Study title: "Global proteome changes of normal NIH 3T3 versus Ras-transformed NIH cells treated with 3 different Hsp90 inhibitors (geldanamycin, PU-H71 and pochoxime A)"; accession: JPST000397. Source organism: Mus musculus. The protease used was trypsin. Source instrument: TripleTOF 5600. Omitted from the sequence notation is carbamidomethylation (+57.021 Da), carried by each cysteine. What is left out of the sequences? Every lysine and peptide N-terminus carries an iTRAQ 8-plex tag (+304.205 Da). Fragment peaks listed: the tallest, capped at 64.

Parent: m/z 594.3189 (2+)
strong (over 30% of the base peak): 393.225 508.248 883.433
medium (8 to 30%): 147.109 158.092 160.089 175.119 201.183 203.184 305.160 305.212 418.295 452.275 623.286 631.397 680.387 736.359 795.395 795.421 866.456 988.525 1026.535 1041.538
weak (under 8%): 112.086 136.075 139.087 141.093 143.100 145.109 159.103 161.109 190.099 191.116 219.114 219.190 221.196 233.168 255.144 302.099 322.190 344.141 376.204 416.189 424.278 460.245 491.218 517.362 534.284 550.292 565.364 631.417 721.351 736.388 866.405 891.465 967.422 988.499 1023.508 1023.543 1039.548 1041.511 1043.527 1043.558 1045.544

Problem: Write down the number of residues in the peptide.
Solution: Number of residues: 7.

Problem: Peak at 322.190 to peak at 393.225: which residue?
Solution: The interval measures 71.035 and matches alanine (A), residue mass 71.037.

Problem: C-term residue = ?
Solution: R = arginine.

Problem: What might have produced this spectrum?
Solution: FLDDAFR
Confidence in the match: 0.99

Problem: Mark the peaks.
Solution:
  112.09 imm. R-NH3
  158.09 y_1-NH3
  175.12 y_1
  191.12 int AF-CO
  219.11 int AF
  302.10 int DDA
  305.16 y_2-NH3
  305.21 whole tag
  322.19 y_2
  376.20 y_3-NH3
  393.23 y_3
  424.28 a_1
  452.28 b_1
  491.22 y_4-NH3
  508.25 y_4
  565.36 b_2
  623.29 y_5
  680.39 b_3
  736.36 y_6
  795.42 b_4
  866.46 b_5